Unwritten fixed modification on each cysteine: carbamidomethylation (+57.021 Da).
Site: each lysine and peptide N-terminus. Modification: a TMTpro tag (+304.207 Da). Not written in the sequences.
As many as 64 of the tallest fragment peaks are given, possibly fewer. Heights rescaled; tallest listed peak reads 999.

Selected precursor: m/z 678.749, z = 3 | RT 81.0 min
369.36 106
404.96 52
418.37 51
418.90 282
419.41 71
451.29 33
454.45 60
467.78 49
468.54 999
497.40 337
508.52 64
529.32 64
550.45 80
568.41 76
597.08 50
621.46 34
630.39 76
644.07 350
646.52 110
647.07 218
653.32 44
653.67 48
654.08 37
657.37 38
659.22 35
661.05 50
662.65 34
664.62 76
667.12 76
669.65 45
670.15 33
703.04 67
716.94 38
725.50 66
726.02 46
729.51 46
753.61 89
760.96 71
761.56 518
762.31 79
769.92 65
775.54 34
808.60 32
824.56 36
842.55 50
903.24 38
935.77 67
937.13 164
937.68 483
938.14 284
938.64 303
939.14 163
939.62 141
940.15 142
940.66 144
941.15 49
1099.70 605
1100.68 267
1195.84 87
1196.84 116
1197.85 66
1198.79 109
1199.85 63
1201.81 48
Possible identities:
* KVVPCLVTPVTGR (secure, 99%)
Intensity explained: 36%
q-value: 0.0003
Taxon: Homo sapiens
Precursor neutral mass: 2033.225 Da
Order taken from the database: P4-C5, P9-R13
Peak labels: 529.32 y5, 630.39 y6, 729.51 y7, 842.55 y8, 1099.70 y10, 550.45 y10^2+, 1198.79 y11, 369.36 b1^2+, 418.90 b2^2+, 935.77 b3, 468.54 b3^2+, 703.04 b7^2+, 753.61 b8^2+, 808.60 a2, 1100.68 y10 M+1, 1199.85 y11 M+1

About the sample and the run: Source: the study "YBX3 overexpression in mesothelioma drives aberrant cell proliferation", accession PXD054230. Sample organism: Homo sapiens. Experimental condition: material: cultured cells; extract: OOPS interface (RNA-bound proteins); mixed conditions: mesothelioma patient-derived cell lines 7T, 8T, 13T and healthy primary control cells. The protein sample was treated with trypsin for digestion. MS2 spectra: CID, acquired on Orbitrap Fusion Lumos. The fragment scans are low resolution (about ±0.5 m/z).